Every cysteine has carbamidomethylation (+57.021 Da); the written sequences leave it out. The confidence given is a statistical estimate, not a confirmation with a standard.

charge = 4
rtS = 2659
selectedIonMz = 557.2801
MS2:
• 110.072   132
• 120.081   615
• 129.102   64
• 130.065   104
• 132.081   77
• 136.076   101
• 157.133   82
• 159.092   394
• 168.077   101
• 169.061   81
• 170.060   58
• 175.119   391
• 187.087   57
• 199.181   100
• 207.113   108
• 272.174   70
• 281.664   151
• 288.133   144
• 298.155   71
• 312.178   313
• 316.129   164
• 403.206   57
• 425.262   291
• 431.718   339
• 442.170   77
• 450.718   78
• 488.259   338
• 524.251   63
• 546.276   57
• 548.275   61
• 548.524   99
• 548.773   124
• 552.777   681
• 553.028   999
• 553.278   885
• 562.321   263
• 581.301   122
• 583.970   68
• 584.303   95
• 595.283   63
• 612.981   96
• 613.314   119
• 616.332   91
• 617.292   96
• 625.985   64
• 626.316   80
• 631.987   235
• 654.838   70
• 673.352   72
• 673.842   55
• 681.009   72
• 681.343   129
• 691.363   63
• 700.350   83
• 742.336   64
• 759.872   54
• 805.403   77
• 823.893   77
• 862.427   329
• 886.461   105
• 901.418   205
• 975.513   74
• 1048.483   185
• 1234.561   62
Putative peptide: QGFGSIRGDFWLGNEHIHR
Match probability: 99%
Could also be: none found
Formula: C100H144N32O27 | Matched intensity: 81% | Backbone bonds with an ion: 15 of 18 | Neutral mass: 2225.091 Da
Fragment ions:
175.119  y1
312.178  y2
425.262  y3
562.321  y4
281.664  y4²⁺
691.363  y5
805.403  y6
403.206  y6²⁺
862.427  y7
431.718  y7²⁺
975.513  y8
488.259  y8²⁺
581.301  y9²⁺
654.838  y10²⁺
546.276  y13³⁺
583.970  y14³⁺
612.981  y15³⁺
631.987  y16³⁺
681.009  y17³⁺
901.418  b16²⁺
673.352  y5-H2O
168.077  b2-H2O
169.061  b2-NH3
316.129  b3-NH3
450.718  b9-H2O²⁺
1048.483  b10-NH3
524.251  b10-H2O²⁺
1234.561  b11-NH3
617.292  b11-H2O²⁺
673.842  b12-H2O²⁺
823.893  b15-H2O²⁺
552.777  precursor-H2O⁴⁺
553.028  precursor-NH3⁴⁺
110.072  immonium H
120.081  immonium F
159.092  immonium W
553.278  precursor-NH3⁴⁺ isotope
584.303  y14³⁺ isotope
613.314  y15³⁺ isotope
681.343  y17³⁺ isotope

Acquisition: The sample originates from Homo sapiens. The digestion used trypsin. Tandem mass spectra were obtained by HCD.